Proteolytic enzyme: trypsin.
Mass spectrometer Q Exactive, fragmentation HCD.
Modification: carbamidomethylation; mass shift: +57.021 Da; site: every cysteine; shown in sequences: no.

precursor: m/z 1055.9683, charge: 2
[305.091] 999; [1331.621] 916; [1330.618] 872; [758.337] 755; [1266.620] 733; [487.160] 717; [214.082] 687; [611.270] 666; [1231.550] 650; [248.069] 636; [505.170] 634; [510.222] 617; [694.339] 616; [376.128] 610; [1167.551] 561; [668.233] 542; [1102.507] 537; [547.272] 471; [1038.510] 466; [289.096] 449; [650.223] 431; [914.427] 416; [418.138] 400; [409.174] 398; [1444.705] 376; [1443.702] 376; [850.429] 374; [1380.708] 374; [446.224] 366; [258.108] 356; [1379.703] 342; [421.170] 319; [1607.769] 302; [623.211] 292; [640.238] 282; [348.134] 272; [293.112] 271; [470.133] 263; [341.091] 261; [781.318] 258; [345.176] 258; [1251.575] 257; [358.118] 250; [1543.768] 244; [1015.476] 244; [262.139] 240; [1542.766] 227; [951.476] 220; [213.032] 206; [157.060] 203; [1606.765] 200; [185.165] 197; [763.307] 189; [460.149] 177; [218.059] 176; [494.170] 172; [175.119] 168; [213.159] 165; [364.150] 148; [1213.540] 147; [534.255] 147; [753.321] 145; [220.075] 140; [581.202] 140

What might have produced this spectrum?
SCGAEYIVESTGVFTTM(ox)DK - 99%

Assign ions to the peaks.
262.139	y2
409.174	y3
510.222	y4
611.270	y5
758.337	y6
914.427	y8
1015.476	y9
1102.507	y10
1231.550	y11
1330.618	y12
1443.702	y13
1606.765	y14
248.069	b2
305.091	b3
376.128	b4
505.170	b5
668.233	b6
781.318	b7
345.176	y3-CH4SO
446.224	y4-CH4SO
547.272	y5-CH4SO
694.339	y6-CH4SO
850.429	y8-CH4SO
951.476	y9-CH4SO
1038.510	y10-CH4SO
1167.551	y11-CH4SO
1213.540	y11-H2O
1266.620	y12-CH4SO
1379.703	y13-CH4SO
1542.766	y14-CH4SO
358.118	b4-H2O
487.160	b5-H2O
650.223	b6-H2O
763.307	b7-H2O
220.075	a2
348.134	a4
640.238	a6
753.321	a7
185.165	IV-CO internal
213.159	IV internal
218.059	CG internal
258.108	GAE internal
289.096	CGA internal
293.112	EY internal
364.150	AEY internal
418.138	CGAE internal
421.170	GAEY internal
1331.621	y12 iso1
1380.708	y13-CH4SO iso1
1444.705	y13 iso1
1543.768	y14-CH4SO iso1
1607.769	y14 iso1

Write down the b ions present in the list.
b2, b3, b4, b5, b6 and b7.

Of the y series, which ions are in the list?
y2, y3, y4, y5, y6, y8, y9, y10, y11, y12, y13 and y14.

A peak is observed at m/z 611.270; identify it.
The ion y5 accounts for m/z 611.270: the last 5 residues (TTMDK), charge 1+.